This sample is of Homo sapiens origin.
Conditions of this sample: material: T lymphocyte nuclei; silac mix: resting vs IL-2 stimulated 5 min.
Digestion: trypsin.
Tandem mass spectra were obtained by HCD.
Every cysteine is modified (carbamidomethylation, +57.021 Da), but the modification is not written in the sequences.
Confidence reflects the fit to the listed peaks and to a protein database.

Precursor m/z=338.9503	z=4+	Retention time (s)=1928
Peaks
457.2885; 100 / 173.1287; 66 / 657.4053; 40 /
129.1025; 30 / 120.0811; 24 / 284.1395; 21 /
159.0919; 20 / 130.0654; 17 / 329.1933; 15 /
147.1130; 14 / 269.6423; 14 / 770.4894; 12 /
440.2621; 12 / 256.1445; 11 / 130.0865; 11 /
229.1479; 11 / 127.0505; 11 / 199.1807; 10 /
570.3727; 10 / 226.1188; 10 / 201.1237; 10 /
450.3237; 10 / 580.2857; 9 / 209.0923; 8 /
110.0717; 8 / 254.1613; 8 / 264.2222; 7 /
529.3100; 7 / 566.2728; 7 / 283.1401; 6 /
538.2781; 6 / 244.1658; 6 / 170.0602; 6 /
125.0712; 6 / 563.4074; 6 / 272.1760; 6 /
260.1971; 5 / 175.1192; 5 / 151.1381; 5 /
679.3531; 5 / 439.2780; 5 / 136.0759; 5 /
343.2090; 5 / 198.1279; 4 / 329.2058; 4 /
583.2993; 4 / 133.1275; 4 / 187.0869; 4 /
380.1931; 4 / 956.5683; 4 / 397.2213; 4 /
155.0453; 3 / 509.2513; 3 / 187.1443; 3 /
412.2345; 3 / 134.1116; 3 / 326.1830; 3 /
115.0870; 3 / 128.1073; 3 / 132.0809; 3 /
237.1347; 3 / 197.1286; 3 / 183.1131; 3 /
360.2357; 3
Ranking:
1. GNKPWISLPRGK | 99%
PTMs: none
Molecular formula: C62H101N19O15
Precursor mass error: -0.3 ppm
Bond coverage: 7 of 11
Peak labels: 129.1025 [y1-H2O], 130.0865 [y1-NH3], 147.1130 [y1], 155.0453 [b2-NH3], 159.0919 [immonium W], 173.1287 [internal-IS-CO], 183.1131 [internal-IS-H2O], 201.1237 [internal-IS], 229.1479 [y4++], 254.1613 [internal-PR], 256.1445 [internal-PW-CO], 283.1401 [b3-NH3], 284.1395 [internal-PW], 329.2058 [y6++], 343.2090 [y3-NH3], 360.2357 [y3], 380.1931 [b4-NH3], 397.2213 [b4], 412.2345 [internal-KPW], 439.2780 [y4-H2O], 440.2621 [y4-NH3], 457.2885 [y4], 566.2728 [b5-NH3], 570.3727 [y5], 583.2993 [b5], 657.4053 [y6], 679.3531 [b6-NH3], 770.4894 [y7], 956.5683 [y8]